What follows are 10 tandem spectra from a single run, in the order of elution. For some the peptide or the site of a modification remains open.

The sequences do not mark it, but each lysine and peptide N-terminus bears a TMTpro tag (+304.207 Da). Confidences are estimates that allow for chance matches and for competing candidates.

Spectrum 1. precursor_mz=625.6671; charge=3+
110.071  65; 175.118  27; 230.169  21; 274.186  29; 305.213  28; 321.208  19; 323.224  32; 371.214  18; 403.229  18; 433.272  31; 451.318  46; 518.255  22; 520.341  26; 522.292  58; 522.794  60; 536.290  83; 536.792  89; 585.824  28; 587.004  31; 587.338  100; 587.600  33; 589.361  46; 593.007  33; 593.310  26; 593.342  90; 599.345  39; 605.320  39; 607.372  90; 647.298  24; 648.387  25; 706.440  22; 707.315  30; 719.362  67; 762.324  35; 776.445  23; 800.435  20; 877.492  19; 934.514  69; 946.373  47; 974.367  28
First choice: TLEQTGHVSS[Phospho]K (95%)
Peak labels:
* 110.071 = H immonium
* 305.213 = cleaved tag
* 451.318 = y1
* 520.341 = y2-H3PO4
* 536.290 = b7^2
* 536.792 = b7^2 M+1
* 585.824 = b8^2
* 593.007 = prec-H3PO4^3
* 607.372 = y3-H3PO4
* 648.387 = b3
* 706.440 = y4-H3PO4
* 776.445 = b4
* 877.492 = b5
* 934.514 = b6

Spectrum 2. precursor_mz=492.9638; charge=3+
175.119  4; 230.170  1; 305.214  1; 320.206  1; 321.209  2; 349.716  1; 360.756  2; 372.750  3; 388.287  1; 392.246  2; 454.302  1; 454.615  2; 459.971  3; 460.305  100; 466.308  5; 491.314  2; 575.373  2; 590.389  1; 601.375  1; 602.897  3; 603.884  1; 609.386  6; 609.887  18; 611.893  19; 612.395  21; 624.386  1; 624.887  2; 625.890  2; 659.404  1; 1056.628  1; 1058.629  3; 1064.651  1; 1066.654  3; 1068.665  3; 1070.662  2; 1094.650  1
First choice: SVVS[Phospho]LKR (70%)
Peak labels:
* 175.119 = y1
* 305.214 = cleaved tag
* 360.756 = y3^2
* 392.246 = b1
* 460.305 = prec-H3PO4^3
* 491.314 = b2
* 602.897 = b6-H3PO4^2
* 659.404 = b4-H3PO4

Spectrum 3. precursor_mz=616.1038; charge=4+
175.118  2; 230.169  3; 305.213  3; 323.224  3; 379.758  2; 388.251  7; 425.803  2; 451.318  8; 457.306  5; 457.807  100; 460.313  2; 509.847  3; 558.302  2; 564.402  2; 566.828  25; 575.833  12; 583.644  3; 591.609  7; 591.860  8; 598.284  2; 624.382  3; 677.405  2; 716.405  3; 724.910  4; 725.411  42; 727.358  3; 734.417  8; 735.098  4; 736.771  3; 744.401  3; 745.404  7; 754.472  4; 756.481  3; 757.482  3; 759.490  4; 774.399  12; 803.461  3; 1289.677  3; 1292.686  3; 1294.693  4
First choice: KLS[Phospho]VGGDSDPPLKR (80%)
Peak labels:
* 175.118 = y1
* 305.213 = cleaved tag
* 425.803 = b2^2
* 457.807 = y5^2
* 460.313 = b3-H3PO4^2
* 509.847 = b4-H3PO4^2
* 591.609 = prec-H3PO4^4
* 591.860 = prec-H3PO4^4 M+1
* 624.382 = b7-H3PO4^2
* 725.411 = b9-H3PO4^2
* 774.399 = b9^2

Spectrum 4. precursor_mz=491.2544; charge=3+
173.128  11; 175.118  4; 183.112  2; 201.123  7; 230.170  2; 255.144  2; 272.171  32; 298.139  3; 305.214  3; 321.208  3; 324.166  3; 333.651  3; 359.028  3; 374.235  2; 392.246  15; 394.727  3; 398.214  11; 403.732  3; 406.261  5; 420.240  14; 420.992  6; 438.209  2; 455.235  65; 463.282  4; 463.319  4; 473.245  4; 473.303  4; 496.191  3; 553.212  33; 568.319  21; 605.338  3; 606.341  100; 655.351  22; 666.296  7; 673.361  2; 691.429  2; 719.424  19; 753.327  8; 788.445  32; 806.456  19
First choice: SVDISLGGS[Phospho]PR (98%)
Peak labels:
* 173.128 = int(IS-CO)
* 175.118 = y1
* 183.112 = int(IS-H2O)
* 201.123 = int(IS)
* 255.144 = y2-NH3
* 272.171 = y2
* 305.214 = cleaved tag
* 333.651 = y6^2
* 392.246 = b1
* 398.214 = y4-H3PO4
* 455.235 = y5-H3PO4
* 463.319 = a2
* 473.303 = b2-H2O
* 496.191 = y4
* 553.212 = y5
* 568.319 = y6-H3PO4
* 606.341 = b3
* 655.351 = y7-H3PO4
* 666.296 = y6
* 691.429 = a4
* 719.424 = b4
* 753.327 = y7
* 788.445 = b5-H2O
* 806.456 = b5

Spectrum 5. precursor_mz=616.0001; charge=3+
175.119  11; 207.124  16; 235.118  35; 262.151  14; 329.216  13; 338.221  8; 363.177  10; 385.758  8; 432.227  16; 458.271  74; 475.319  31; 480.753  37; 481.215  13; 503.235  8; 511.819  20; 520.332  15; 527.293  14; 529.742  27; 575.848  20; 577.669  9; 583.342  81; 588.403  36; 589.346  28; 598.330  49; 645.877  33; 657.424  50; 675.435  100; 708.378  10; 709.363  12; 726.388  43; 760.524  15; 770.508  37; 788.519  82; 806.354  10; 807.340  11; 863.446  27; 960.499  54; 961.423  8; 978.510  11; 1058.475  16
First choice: GILSLPHQAS[Phospho]PVSR (99%)
Peak labels:
* 175.119 = y1
* 207.124 = int(PH-CO)
* 235.118 = int(PH)
* 262.151 = y2
* 363.177 = int(PHQ)
* 432.227 = y8-H3PO4^2
* 458.271 = y4
* 475.319 = b2
* 480.753 = y9-H3PO4^2
* 481.215 = y8^2
* 511.819 = b7^2
* 527.293 = y5-H3PO4
* 529.742 = y9^2
* 575.848 = b8^2
* 583.342 = prec-H3PO4^3
* 588.403 = b3
* 598.330 = y6-H3PO4
* 645.877 = b10-H3PO4^2
* 657.424 = b4-H2O
* 675.435 = b4
* 726.388 = y7-H3PO4
* 760.524 = a5
* 770.508 = b5-H2O
* 788.519 = b5
* 806.354 = y7-H2O
* 807.340 = y7-NH3
* 863.446 = y8-H3PO4
* 960.499 = y9-H3PO4
* 961.423 = y8
* 1058.475 = y9

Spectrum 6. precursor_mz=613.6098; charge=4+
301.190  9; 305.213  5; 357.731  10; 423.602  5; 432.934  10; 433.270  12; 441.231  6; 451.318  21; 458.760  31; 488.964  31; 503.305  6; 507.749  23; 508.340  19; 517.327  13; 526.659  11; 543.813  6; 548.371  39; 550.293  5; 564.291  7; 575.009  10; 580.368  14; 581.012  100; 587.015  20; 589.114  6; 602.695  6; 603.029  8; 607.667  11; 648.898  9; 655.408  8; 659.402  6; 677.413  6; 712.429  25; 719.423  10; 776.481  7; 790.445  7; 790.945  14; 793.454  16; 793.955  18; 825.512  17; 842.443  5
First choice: KPLPDHVS[Phospho]IVEPK (95%)
Peak labels:
* 305.213 = cleaved tag
* 432.934 = b6^3
* 433.270 = b6^3 M+1
* 451.318 = y1
* 548.371 = y2
* 580.368 = b5^2
* 589.114 = prec-H3PO4^4
* 648.898 = b6^2
* 659.402 = y3-H2O
* 677.413 = y3
* 776.481 = y4

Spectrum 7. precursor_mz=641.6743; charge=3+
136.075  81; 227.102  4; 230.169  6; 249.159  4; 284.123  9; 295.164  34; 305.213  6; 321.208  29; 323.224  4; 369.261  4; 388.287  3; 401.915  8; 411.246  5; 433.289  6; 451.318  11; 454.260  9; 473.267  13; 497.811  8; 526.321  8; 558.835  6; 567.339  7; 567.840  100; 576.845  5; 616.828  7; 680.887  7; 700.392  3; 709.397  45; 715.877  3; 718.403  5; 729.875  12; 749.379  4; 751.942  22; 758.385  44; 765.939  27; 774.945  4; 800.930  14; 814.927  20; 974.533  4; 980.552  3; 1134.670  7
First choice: KQEGT[Phospho]PEGLYL (99%)
Peak labels:
* 136.075 = Y immonium
* 227.102 = int(PE)
* 284.123 = int(PEG)
* 295.164 = y2
* 305.213 = cleaved tag
* 369.261 = b1^2
* 433.289 = b2^2
* 497.811 = b3^2
* 526.321 = b4^2
* 567.840 = b5-H3PO4^2
* 616.828 = b5^2
* 680.887 = b7-H3PO4^2
* 709.397 = b8-H3PO4^2
* 729.875 = b7^2
* 749.379 = b8-H2O^2
* 758.385 = b8^2
* 765.939 = b9-H3PO4^2
* 814.927 = b9^2
* 1134.670 = b5-H3PO4

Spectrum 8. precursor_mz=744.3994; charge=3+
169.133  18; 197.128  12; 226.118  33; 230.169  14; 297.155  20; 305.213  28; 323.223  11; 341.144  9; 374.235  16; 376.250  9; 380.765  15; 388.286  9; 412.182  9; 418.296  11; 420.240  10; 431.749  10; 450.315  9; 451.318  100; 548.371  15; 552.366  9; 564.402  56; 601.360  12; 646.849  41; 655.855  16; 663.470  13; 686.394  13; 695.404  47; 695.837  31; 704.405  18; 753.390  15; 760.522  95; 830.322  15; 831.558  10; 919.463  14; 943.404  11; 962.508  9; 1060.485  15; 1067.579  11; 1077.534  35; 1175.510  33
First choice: DSS[Phospho]SSLVDPQAPVIK (45%) or DS[Phospho]SSSLVDPQAPVIK (30%) or DSSS[Phospho]SLVDPQAPVIK (20%)
Peak labels (best match):
* 169.133 = int(PV-CO)
* 197.128 = int(PV)
* 226.118 = int(PQ)
* 297.155 = int(PQA)
* 305.213 = cleaved tag
* 341.144 = int(DPQ)
* 380.765 = y4^2
* 412.182 = int(DPQA)
* 420.240 = b1
* 451.318 = y1
* 564.402 = y2
* 663.470 = y3
* 760.522 = y4
* 830.322 = b5-H2O
* 831.558 = y5
* 943.404 = b6-H2O
* 962.508 = b7-H3PO4
* 1060.485 = b7
* 1077.534 = b8-H3PO4
* 1175.510 = b8

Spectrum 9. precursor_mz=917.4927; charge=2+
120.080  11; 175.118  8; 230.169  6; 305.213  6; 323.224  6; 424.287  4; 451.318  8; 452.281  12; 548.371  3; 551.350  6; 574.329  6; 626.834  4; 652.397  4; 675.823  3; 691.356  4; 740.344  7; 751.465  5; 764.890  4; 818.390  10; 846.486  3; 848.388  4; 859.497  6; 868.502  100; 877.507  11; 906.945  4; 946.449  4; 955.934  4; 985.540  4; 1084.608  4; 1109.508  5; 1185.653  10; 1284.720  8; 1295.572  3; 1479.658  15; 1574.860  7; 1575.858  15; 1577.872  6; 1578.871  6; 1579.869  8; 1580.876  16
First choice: FVTVQTIS[Phospho]GTGALR (50%) or FVTVQT[Phospho]ISGTGALR (35%)
Peak labels (best match):
* 120.080 = F immonium
* 175.118 = y1
* 305.213 = cleaved tag
* 424.287 = a1
* 452.281 = b1
* 551.350 = b2
* 574.329 = y6
* 652.397 = b3
* 751.465 = b4
* 868.502 = prec-H3PO4^2
* 985.540 = y10-H3PO4
* 1084.608 = y11-H3PO4
* 1185.653 = y12-H3PO4
* 1284.720 = y13-H3PO4

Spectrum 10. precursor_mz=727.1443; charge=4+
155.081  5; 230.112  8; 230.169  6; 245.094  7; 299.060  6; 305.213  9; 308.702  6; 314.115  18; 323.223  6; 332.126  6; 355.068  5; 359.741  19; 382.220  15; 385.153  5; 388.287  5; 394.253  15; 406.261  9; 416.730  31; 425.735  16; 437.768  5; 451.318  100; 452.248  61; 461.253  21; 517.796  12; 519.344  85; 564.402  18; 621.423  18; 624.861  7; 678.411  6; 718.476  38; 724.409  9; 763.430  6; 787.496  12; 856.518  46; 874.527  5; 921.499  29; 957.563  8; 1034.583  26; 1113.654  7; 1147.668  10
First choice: TIPM[Oxidation]SAIITQAGATGVTSS[Phospho]PGIK (99%)
Peak labels:
* 155.081 = int(PG)
* 230.112 = int(TQ)
* 245.094 = int(PM[Oxidation])
* 305.213 = cleaved tag
* 314.115 = int(PM[Oxidation]S-H2O)
* 332.126 = int(PM[Oxidation]S)
* 359.741 = y4^2
* 394.253 = y5-H3PO4^2
* 406.261 = b1
* 437.768 = y6-H3PO4^2
* 451.318 = y1
* 519.344 = b2
* 564.402 = y2
* 621.423 = y3
* 718.476 = y4
* 763.430 = b4
* 787.496 = y5-H3PO4
* 874.527 = y6-H3PO4
* 921.499 = b6
* 1034.583 = b7
* 1147.668 = b8

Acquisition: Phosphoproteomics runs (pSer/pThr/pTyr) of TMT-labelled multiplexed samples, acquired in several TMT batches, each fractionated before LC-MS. Recorded for this sample: fraction: 1. The enzyme used for digestion was trypsin. Fragmentation mode: HCD.